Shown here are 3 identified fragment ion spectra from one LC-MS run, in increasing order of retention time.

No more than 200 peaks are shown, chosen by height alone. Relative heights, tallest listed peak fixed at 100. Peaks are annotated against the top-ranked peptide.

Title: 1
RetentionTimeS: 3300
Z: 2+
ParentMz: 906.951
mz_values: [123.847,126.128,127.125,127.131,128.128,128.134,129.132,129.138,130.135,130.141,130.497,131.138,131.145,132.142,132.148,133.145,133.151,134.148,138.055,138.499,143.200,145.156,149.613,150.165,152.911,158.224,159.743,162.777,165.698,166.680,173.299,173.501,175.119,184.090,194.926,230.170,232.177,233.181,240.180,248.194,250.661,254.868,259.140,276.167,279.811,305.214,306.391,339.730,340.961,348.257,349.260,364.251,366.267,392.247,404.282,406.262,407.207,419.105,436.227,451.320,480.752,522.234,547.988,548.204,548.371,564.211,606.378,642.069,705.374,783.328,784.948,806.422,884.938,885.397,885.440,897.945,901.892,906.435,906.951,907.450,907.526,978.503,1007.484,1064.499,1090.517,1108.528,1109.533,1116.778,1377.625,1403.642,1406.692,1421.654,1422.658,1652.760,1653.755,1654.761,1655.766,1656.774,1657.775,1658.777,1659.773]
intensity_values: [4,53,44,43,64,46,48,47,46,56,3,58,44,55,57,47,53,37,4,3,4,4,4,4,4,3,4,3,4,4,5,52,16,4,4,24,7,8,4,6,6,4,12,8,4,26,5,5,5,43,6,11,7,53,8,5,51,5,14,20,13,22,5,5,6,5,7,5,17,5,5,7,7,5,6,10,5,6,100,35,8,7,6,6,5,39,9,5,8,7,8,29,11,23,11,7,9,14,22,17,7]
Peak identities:
y1 175.12
y2 276.17
y3 407.21
y4 522.23
y9 1007.48
y10 1108.53
y13 1421.65
b1 392.25
b4 705.37
b5 806.42
b7 978.50
b11 1406.69
y2-NH3 259.14
y10-H2O 1090.52
y13-H2O 1403.64
a1 364.25
parent-H2O++ 897.95
parent++ 906.95
whole tag 305.21
reporter 126.13
reporter 127.13
reporter 127.13
reporter 128.13
reporter 128.13
reporter 129.13
reporter 129.14
reporter 130.14
reporter 130.14
reporter 131.14
reporter 131.15
reporter 132.14
reporter 132.15
reporter 133.15
reporter 133.15
reporter 134.15
parent++ isotope 907.45
y10 isotope 1109.53
y13 isotope 1422.66
Candidates:
#1 (tmtpro)-SPTDTTALAEDMTR (0.99)
Explained intensity: 71%; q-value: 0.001; Organism: Rattus norvegicus; Measured neutral mass: 1811.887 Da

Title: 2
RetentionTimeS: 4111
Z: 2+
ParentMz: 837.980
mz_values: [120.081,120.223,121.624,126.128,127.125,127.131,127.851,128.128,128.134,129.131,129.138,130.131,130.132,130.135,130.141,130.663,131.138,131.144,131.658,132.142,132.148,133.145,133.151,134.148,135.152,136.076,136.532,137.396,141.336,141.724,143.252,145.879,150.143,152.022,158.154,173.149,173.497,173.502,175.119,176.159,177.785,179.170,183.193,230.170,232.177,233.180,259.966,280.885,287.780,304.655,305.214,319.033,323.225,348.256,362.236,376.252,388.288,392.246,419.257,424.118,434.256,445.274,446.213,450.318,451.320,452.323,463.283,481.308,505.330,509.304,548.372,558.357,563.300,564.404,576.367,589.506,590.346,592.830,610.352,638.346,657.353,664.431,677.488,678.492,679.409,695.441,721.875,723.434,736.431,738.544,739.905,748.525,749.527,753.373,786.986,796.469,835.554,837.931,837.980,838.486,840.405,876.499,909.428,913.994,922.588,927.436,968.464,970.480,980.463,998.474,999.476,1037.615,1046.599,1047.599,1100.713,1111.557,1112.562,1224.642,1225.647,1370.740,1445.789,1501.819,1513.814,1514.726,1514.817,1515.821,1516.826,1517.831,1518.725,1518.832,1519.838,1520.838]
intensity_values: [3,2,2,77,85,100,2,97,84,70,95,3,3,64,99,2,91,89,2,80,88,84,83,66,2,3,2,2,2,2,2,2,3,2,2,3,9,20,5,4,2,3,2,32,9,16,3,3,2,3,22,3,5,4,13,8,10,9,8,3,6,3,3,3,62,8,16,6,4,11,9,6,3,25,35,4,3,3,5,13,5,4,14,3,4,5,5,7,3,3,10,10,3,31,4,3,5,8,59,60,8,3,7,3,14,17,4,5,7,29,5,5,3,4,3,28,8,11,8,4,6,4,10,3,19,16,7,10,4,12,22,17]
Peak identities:
y1 451.32
y2 564.40
y3 677.49
y4 748.53
y5 835.55
y6 922.59
y7 1037.62
b1 362.24
b2 509.30
b3 638.35
b4 753.37
b5 840.41
b6 927.44
b7 998.47
b8 1111.56
b9 1224.64
b6-H2O 909.43
b7-H2O 980.46
a2 481.31
a3 610.35
a7 970.48
parent++ 837.98
imm(F) 120.08
whole tag 305.21
reporter 126.13
reporter 127.13
reporter 127.13
reporter 128.13
reporter 128.13
reporter 129.13
reporter 129.14
reporter 130.13
reporter 130.13
reporter 130.14
reporter 130.14
reporter 131.14
reporter 131.14
reporter 132.14
reporter 132.15
reporter 133.15
reporter 133.15
reporter 134.15
reporter 135.15
y1 isotope 452.32
y3 isotope 678.49
y4 isotope 749.53
parent++ isotope 838.49
b7 isotope 999.48
b8 isotope 1112.56
b9 isotope 1225.65
Candidates:
#1 (tmtpro)-GFEDSSALLK(tmtpro) (0.99)
Explained intensity: 78%; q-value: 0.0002; Measured neutral mass: 1673.945 Da

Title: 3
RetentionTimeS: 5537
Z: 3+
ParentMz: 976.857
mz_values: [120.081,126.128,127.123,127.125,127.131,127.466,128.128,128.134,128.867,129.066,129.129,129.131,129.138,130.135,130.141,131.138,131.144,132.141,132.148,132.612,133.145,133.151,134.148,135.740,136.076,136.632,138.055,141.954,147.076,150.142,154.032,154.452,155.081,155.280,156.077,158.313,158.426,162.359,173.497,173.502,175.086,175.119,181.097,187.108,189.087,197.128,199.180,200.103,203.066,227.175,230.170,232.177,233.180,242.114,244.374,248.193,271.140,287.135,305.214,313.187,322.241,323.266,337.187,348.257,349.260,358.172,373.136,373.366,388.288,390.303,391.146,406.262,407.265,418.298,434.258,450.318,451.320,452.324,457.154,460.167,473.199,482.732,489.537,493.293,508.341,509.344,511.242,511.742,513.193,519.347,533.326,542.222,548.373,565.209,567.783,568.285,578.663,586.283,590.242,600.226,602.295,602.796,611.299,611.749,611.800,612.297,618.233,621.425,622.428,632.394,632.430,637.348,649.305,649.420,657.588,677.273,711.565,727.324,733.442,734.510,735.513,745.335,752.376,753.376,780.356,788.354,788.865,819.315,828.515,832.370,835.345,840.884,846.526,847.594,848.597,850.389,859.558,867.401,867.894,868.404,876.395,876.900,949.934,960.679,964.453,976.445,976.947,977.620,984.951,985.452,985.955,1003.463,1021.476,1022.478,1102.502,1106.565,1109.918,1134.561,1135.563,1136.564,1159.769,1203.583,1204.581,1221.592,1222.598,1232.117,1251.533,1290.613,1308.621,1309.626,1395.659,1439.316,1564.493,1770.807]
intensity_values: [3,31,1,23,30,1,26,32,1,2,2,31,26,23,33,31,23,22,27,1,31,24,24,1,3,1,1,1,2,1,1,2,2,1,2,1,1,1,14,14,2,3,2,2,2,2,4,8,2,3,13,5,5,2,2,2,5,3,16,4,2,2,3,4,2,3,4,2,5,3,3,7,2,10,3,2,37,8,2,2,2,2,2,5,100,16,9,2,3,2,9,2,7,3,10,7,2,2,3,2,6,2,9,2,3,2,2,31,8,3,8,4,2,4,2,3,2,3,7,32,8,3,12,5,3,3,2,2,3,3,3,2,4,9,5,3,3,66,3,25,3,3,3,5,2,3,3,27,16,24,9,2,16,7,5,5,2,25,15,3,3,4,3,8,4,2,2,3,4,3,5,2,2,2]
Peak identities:
y1 451.32
y2 508.34
y3 621.43
y4 734.51
y5 847.59
y6 960.68
y8 1159.77
b1 406.26
b2 493.29
b4 637.35
b5 752.38
b6 867.40
b7 964.45
b8 1021.48
b9 1134.56
b10 1221.59
b11 1308.62
b12 1395.66
b8-H2O 1003.46
b10-H2O 1203.58
b11-H2O 1290.61
a9 1106.57
int PG 155.08
int ST 189.09
int LI-CO 199.18
int AQ 200.10
int SD 203.07
int LI 227.18
int AQA 271.14
int SAQ 287.14
int QAL 313.19
int SAQA 358.17
int SSTD 391.15
whole tag 305.21
reporter 126.13
reporter 127.12
reporter 127.13
reporter 127.13
reporter 128.13
reporter 128.13
reporter 129.13
reporter 129.13
reporter 129.14
reporter 130.14
reporter 130.14
reporter 131.14
reporter 131.14
reporter 132.14
reporter 132.15
reporter 133.15
reporter 133.15
reporter 134.15
b1 isotope 407.27
y1 isotope 452.32
y2 isotope 509.34
y3 isotope 622.43
y4 isotope 735.51
b5 isotope 753.38
y5 isotope 848.60
b6 isotope 868.40
b8 isotope 1022.48
b9 isotope 1135.56
b9 2nd isotope 1136.56
b10-H2O isotope 1204.58
b10 isotope 1222.60
b11 isotope 1309.63
Candidates:
#1 (tmtpro)-TSGSDDPGLSSSTDSAQALILLGK(tmtpro) (0.99)
Explained intensity: 70%; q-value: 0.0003; Measured neutral mass: 2927.549 Da

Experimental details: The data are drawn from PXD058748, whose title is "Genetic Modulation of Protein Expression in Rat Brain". Species: Rattus norvegicus. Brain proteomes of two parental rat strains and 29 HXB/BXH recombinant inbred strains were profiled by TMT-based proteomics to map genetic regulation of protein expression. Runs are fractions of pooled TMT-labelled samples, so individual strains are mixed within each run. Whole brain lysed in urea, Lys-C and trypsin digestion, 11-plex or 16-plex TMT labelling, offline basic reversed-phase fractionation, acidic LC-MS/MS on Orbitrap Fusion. Conditions of this sample: material: whole brain. Peptides were produced with trypsin as the protease. For these measurements the instrument was Orbitrap Fusion and fragmentation was done by HCD.